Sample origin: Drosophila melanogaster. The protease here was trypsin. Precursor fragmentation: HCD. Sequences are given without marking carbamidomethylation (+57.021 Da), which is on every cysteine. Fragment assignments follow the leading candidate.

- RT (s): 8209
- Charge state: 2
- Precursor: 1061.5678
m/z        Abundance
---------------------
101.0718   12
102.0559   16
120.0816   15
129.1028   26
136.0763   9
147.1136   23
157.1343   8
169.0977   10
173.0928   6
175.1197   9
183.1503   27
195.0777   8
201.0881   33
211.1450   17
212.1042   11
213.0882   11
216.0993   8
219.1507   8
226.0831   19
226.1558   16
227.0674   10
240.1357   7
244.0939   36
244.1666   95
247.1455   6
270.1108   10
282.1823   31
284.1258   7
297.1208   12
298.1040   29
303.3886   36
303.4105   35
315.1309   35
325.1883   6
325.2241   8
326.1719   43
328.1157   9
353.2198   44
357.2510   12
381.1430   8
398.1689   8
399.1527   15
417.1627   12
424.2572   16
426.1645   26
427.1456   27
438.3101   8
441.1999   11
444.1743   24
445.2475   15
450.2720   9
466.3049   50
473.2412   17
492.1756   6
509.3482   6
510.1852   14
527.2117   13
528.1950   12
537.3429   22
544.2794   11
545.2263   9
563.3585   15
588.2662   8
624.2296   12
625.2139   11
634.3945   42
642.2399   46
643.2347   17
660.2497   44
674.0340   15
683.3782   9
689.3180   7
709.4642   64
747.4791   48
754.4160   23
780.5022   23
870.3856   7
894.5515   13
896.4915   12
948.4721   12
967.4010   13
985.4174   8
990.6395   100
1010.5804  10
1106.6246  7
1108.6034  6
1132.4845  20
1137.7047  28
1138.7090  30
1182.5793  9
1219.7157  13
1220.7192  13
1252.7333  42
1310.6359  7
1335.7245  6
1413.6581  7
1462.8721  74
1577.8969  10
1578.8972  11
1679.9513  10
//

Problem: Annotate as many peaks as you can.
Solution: 101.0718 (a1), 102.0559 (immonium E), 120.0816 (immonium F), 129.1028 (y1-H2O), 147.1136 (y1), 169.0977 (AP internal), 173.0928 (AE-CO internal), 183.1503 (PI-CO internal), 201.0881 (AE internal), 211.1450 (PI internal), 213.0882 (DP internal), 216.0993 (a2), 226.0831 (b2-H2O), 226.1558 (y2-H2O), 227.0674 (b2-NH3), 240.1357 (APA internal), 244.0939 (b2), 244.1666 (y2), 282.1823 (PIA internal), 297.1208 (b3-H2O), 298.1040 (b3-NH3), 315.1309 (b3), 326.1719 (DPI internal), 353.2198 (IAPA internal), 357.2510 (y3), 417.1627 (DAET internal), 426.1645 (b4-H2O), 427.1456 (b4-NH3), 441.1999 (DPID internal), 444.1743 (b4), 450.2720 (PIAPA internal), 466.3049 (PALAI internal), 473.2412 (PIDF internal), 527.2117 (b5-H2O), 528.1950 (b5-NH3), 545.2263 (b5), 563.3585 (PIAPAL internal), 642.2399 (b6-H2O), 660.2497 (b6), 683.3782 (PIDFPI internal), 709.4642 (y7), 780.5022 (y8), 870.3856 (b8), 967.4010 (b9-H2O), 985.4174 (b9), 990.6395 (y10), 1132.4845 (b10), 1137.7047 (y11), 1138.7090 (y11 13C), 1252.7333 (y12), 1413.6581 (b13), 1462.8721 (y14), 1577.8969 (y15), 1578.8972 (y15 13C)

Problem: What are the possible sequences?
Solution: QDAETDPIDFPIAPALAIPK 99%

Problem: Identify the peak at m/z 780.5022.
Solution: The ion at m/z 780.5022 is y8, corresponding to the last 8 residues (APALAIPK), charge 1+.

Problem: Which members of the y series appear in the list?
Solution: y1, y2, y3, y7, y8, y10, y11, y12, y14 and y15.

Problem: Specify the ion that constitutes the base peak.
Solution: The signal at m/z 990.6395 is annotated y10: the last 10 residues (PIAPALAIPK), charge 1+.